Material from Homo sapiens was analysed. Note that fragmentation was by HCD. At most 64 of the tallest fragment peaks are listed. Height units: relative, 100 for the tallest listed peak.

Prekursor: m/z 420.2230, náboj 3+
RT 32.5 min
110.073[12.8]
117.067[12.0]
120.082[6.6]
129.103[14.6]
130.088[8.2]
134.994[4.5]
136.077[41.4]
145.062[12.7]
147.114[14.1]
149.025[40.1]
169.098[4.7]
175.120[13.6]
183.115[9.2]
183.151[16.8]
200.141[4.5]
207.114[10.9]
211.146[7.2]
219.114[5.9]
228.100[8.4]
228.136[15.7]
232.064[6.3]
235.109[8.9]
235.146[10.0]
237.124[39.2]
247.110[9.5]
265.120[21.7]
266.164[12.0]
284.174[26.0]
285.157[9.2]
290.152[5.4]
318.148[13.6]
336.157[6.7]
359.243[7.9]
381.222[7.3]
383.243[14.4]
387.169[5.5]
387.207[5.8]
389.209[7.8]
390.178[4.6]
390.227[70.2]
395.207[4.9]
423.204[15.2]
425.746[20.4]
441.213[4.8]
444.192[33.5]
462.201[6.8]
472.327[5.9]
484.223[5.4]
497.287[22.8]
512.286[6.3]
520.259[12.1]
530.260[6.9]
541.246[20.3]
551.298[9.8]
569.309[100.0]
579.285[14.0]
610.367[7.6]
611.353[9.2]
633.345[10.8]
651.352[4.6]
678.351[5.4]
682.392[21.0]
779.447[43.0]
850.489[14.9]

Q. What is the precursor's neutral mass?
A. 1257.647 Da; that is (m/z − 1.00728) times 3.

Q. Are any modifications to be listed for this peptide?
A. No, nothing to report.

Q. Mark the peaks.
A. 110.07 = immonium H, 117.07 = a2, 129.10 = y1-H2O, 130.09 = y1-NH3, 136.08 = immonium Y, 145.06 = b2, 147.11 = y1, 169.10 = int AP, 183.15 = int PI-CO, 207.11 = int YA-CO, 211.15 = int PI, 228.10 = b3-H2O, 235.11 = int YA, 237.12 = int TY-CO, 247.11 = int TY-H2O, 265.12 = int TY, 266.16 = y2-H2O, 284.17 = y2, 285.16 = y5²⁺, 318.15 = int TYA-H2O, 336.16 = int TYA, 381.22 = y7-H2O²⁺, 383.24 = y3, 390.23 = y7²⁺, 423.20 = int GEVH, 425.75 = y8²⁺, 462.20 = b5-H2O, 512.29 = y4, 551.30 = y5-H2O, 569.31 = y5, 633.35 = int PIGEVH, 682.39 = y6, 779.45 = y7, 850.49 = y8

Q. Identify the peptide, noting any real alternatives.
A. GSTYAPIGEVHK
Conf.: near certain

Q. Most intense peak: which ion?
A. m/z 569.309 is due to y5, that is, the last 5 residues (GEVHK), charge 1+.

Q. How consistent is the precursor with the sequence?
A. Calculated m/z 420.2191 implies an error of +9.4 ppm.

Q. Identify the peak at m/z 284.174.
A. m/z 284.174 corresponds to y2, i.e. the last 2 residues (HK), charge 1+.